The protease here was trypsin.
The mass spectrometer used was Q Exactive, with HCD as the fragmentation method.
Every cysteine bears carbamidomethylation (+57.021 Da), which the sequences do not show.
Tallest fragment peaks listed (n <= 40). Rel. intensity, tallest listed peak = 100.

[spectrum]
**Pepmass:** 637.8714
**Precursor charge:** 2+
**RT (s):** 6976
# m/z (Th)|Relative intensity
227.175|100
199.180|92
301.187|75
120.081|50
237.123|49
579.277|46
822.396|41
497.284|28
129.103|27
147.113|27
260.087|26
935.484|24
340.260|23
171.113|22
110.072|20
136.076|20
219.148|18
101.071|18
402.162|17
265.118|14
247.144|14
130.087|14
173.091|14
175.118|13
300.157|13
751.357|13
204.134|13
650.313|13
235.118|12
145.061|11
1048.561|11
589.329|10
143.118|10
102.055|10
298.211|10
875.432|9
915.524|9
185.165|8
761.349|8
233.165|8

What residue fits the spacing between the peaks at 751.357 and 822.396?
Between the peaks lies a gap of 71.039, matching alanine (A), for which the residue mass is 71.037.

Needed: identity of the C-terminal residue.
It is lysine (K).

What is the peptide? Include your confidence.
LLIIATAPYGDK [confident, 99%]

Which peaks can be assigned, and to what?
* 129.103 = y(1)-H2O+
* 130.087 = y(1)-NH3+
* 136.076 = imm(Y)
* 147.113 = y(1)+
* 173.091 = int AT
* 199.180 = a(2)+
* 227.175 = b(2)+
* 298.211 = int IIA
* 340.260 = b(3)+
* 579.277 = y(5)+
* 650.313 = y(6)+
* 751.357 = y(7)+
* 822.396 = y(8)+
* 935.484 = y(9)+
* 1048.561 = y(10)+

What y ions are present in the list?
y1, y5, y6, y7, y8, y9 and y10.

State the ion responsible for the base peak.
mz=227.175; ion=b(2)+; description=the first 2 residues (LL), charge 1+

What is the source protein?
RuvB-like helicase (RUVBL2, A0A674HCS6), residues 352 to 363.